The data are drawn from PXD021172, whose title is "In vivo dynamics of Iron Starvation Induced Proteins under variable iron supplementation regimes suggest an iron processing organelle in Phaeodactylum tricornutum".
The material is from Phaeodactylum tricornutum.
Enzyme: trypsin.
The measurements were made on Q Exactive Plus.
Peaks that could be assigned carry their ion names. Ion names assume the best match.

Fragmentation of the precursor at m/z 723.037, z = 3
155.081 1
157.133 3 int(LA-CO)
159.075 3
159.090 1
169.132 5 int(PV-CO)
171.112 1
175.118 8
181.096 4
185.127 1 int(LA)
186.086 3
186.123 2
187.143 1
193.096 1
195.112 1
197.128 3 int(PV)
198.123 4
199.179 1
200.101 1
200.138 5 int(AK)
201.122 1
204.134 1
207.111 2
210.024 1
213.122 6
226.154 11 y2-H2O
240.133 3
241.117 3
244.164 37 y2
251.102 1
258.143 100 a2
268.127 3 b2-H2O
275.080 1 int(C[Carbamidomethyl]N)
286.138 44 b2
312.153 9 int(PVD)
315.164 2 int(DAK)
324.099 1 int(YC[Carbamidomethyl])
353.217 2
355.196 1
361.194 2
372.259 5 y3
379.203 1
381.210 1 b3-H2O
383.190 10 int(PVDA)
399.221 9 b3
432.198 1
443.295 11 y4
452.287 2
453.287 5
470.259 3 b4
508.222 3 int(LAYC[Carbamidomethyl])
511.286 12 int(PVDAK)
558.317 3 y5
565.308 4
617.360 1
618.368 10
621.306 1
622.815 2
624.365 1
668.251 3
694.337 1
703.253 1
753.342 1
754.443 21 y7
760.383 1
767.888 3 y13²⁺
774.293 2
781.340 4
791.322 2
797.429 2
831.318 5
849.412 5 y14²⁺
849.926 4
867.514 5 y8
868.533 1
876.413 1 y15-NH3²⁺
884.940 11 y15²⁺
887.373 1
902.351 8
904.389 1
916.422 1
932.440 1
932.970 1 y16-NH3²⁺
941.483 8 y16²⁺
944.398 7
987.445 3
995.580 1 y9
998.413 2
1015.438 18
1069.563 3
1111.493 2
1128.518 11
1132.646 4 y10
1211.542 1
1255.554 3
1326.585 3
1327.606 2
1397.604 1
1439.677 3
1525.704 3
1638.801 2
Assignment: D[Carbamidomethyl]LLAYC[Carbamidomethyl]NQHQIPVDAKPK
Probability: 40%
Next best: [Carbamidomethyl]-DLLAYC[Carbamidomethyl]NQHQIPVDAKPK (30%)
The doubt is over which residue is modified.
Observed mass: 2166.089 Da